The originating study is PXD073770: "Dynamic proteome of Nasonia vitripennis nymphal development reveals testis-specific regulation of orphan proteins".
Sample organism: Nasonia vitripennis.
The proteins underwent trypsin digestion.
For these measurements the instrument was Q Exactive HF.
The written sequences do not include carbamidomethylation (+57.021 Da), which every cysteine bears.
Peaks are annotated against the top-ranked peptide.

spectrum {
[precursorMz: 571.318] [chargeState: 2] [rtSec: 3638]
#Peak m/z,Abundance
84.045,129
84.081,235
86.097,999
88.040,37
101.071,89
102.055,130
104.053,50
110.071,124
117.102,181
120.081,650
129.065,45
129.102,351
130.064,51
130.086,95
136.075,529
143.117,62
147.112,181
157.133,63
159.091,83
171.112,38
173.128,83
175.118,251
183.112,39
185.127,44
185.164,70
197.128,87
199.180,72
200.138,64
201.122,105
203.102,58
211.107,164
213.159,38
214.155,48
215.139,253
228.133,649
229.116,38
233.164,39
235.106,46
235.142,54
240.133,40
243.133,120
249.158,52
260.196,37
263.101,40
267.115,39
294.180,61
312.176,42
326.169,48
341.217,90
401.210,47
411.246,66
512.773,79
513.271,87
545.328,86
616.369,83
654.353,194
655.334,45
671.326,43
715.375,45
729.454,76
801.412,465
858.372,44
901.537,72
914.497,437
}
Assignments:
  84.045 imm. Q-NH3
  86.097 imm. L/I
  101.071 imm. Q
  110.071 imm. H
  120.081 imm. F
  159.091 imm. W
  175.118 y1
  200.138 a2
  211.107 b2-NH3
  228.133 b2
  312.176 y2
  341.217 b3
  401.210 y6²⁺
  411.246 y3
  513.271 y8-NH3²⁺
  801.412 y6
  914.497 y7
Peptide: VQIFGWVHR 99%
Molecular formula: C55H80N16O11 | Matched intensity: 51% | Bonds covered: 5 of 8 | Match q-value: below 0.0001 | Protein match: Asparagine--tRNA ligase, cytoplasmic (100117945, A0A7M7Q0Y8) | Organism: Nasonia vitripennis | Precursor neutral mass: 1140.621 Da